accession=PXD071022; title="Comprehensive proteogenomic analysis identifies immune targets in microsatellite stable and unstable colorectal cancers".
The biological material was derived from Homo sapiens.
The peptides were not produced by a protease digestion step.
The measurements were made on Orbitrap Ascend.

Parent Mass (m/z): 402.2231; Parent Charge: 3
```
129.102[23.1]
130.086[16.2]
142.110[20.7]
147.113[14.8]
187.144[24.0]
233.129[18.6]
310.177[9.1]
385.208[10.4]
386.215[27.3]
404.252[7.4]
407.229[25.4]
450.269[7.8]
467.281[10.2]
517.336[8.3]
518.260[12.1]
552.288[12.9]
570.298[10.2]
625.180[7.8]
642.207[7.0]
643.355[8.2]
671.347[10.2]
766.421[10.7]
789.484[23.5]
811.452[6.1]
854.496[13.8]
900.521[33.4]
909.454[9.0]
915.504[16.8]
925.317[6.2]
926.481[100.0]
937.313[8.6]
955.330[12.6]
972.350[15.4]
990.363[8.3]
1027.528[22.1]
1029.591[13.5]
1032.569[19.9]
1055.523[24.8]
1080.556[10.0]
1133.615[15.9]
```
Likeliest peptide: ATDQGSKLGLSK
Confidence in the match: very strong, 99%
Calculated mass: 1203.6459 Da | Mass error: +1.3 ppm | Matched intensity: 26% | Taxon: Homo sapiens | Residues the ladder does not order: D3-Q4, G5-K7, G9-S11
Ion assignments:
m/z 129.102: y1-18
m/z 130.086: y1-17
m/z 147.113: y1
m/z 404.252: y4
m/z 450.269: y9-18^2+
m/z 517.336: y5
m/z 789.484: y8
m/z 900.521: y9-17
m/z 1032.569: y10
m/z 1133.615: y11